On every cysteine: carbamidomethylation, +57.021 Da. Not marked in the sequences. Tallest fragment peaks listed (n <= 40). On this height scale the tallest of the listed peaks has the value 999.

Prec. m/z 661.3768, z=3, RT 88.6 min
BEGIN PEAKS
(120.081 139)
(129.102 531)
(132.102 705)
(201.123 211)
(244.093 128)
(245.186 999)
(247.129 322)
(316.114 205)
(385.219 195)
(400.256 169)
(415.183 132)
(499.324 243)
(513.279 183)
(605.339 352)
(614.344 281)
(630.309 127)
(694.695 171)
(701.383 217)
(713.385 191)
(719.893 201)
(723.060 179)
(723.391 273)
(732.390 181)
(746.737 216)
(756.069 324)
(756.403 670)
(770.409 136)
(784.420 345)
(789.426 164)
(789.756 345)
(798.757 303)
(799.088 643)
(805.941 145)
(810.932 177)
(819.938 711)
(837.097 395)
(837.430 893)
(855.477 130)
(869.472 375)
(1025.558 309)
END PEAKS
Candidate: LSKAVDSPNIKAVDEAVIL (0.99)
Modifications: none
Chemical formula: C88H152N22O29
Monoisotopic mass: 1981.1096 Da
Share of listed intensity explained: 43%
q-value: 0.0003
From protein: ATP-dependent RNA helicase DHX30 (DHX30, Q7L2E3)
Residues: 836-854
Species: Homo sapiens
Marked peaks: y1 132.102, b2 201.123, y2 245.186, DEA internal 316.114, b4 400.256, AVDE internal 415.183, b5 499.324, b10^2 513.279, b6 614.344, b7 701.383, b14^2 719.893, b15^2 784.420, b16-H2O^2 810.932, b16^2 819.938, b17^2 869.472, b10 1025.558

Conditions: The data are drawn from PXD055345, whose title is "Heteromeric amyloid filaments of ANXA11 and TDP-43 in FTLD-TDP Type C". The sample originates from Homo sapiens. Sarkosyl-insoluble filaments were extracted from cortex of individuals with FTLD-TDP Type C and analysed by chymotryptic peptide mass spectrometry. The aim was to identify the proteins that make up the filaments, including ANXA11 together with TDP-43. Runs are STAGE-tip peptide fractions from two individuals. Recorded for this sample: material: prefrontal cortex, sarkosyl-insoluble filament extract; clinical group: FTLD-TDP type C; extract: sarkosyl-insoluble, chymotrypsin digest; fraction: 3. The proteins had been digested by chymotrypsin. Mass spectrometer Q Exactive Plus, fragmentation HCD.